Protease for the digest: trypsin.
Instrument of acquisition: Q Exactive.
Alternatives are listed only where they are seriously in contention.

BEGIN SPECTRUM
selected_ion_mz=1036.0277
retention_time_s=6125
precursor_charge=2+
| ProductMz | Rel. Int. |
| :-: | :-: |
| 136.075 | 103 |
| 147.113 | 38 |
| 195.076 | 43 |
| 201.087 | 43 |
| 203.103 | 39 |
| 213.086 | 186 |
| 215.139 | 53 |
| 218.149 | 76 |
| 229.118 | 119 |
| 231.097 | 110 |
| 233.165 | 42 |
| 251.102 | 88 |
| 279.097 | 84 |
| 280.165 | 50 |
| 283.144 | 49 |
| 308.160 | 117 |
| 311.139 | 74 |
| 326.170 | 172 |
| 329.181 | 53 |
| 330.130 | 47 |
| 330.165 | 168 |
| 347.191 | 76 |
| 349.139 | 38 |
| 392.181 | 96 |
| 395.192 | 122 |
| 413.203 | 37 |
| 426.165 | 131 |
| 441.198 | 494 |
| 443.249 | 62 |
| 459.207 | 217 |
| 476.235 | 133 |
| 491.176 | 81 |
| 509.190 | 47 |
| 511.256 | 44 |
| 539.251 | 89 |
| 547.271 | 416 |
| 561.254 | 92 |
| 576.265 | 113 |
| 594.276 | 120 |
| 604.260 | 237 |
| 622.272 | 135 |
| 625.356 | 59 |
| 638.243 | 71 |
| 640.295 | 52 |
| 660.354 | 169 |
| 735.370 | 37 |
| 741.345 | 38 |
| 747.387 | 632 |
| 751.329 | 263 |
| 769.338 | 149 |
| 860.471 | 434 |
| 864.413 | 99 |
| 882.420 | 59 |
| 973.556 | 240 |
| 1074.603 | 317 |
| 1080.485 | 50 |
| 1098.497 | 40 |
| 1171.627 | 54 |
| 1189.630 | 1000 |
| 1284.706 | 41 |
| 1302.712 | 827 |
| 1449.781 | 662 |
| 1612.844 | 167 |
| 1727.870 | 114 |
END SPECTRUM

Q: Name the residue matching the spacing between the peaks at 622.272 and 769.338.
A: Observed 147.066, residue mass 147.068, matched to phenylalanine (F).

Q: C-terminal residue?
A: K = lysine.

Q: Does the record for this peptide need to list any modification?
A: No modification to report.

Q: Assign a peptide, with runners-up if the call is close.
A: ETLDYFIDTLISIAEEAK
Probability: 0.99

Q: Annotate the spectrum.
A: imm Y (136.075), y1 (147.113), int. AE (201.087), a2 (203.103), b2-18 (213.086), int. TL (215.139), y2 (218.149), int. LD (229.118), b2 (231.097), int. DY-28 (251.102), int. DY (279.097), int. YF-28 (283.144), int. YF (311.139), b3-18 (326.170), y3-18 (329.181), int. AEE (330.130), y3-17 (330.165), y3 (347.191), int. LDY (392.181), int. DYF (426.165), b4-18 (441.198), int. IDTL (443.249), b4 (459.207), y4 (476.235), int. LDYF (539.251), y5 (547.271), a5 (594.276), b5-18 (604.260), b5 (622.272), y6 (660.354), a6 (741.345), y7 (747.387), b6-18 (751.329), b6 (769.338), y8 (860.471), b7-18 (864.413), b7 (882.420), y9 (973.556), y10 (1074.603), b9-18 (1080.485), b9 (1098.497), y11-18 (1171.627), y11 (1189.630), y12-18 (1284.706), y12 (1302.712), y13 (1449.781), y14 (1612.844), y15 (1727.870)

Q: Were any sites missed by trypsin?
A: None.

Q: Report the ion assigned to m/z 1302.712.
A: The peak at m/z 1302.712 comes from y12, that is, the last 12 residues (IDTLISIAEEAK), charge 1+.

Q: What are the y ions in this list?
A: y1, y2, y3, y4, y5, y6, y7, y8, y9, y10, y11, y12, y13, y14 and y15.

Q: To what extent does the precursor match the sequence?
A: Error in ppm: 0.0 (calculated m/z 1036.0277).